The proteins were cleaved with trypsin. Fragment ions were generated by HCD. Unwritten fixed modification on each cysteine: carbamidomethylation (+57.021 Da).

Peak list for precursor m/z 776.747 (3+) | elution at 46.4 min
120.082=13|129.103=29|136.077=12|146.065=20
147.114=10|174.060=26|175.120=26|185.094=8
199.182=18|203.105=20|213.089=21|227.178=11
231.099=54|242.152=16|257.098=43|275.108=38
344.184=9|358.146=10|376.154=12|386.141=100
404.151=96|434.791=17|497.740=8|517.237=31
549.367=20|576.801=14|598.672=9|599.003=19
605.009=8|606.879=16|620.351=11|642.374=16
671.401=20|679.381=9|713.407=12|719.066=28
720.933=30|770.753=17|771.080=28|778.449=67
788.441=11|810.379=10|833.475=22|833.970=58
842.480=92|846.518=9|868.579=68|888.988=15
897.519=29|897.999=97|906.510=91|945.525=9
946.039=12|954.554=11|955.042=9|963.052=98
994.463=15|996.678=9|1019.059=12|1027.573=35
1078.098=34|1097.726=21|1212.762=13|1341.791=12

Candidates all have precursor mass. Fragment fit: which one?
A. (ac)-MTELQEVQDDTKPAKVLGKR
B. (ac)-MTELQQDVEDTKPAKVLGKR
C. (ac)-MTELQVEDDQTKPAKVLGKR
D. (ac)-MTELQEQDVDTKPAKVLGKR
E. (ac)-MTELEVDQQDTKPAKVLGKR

It is B, (ac)-MTELQQDVEDTKPAKVLGKR. Matching the b and y ions to the spectrum gives 17 for A, 21 for B, 15 for C, 17 for D and 16 for E.

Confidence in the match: near certain, 99%
Ion assignments:
y1 175.120
y8 868.579
y8^2 434.791
y9 996.678
y10 1097.726
y10^2 549.367
y11 1212.762
y11^2 606.879
y12 1341.791
y12^2 671.401
y13^2 720.933
y14^2 778.449
y15^2 842.480
y16^2 906.510
y17^2 963.052
y17^3 642.374
y18^2 1027.573
y19^2 1078.098
y19^3 719.066
b1 174.060
b2 275.108
b3 404.151
b4 517.237
y15-18^2 833.475
y15-17^2 833.970
y16-17^2 897.999
y18-17^2 1019.059
b2-18 257.098
b3-18 386.141
a1 146.065
a3 376.154
p-18^3 770.753
p-17^3 771.080
int TE-28 203.105
int TE-18 213.089
int TE 231.099
int LQ 242.152
int TEL 344.184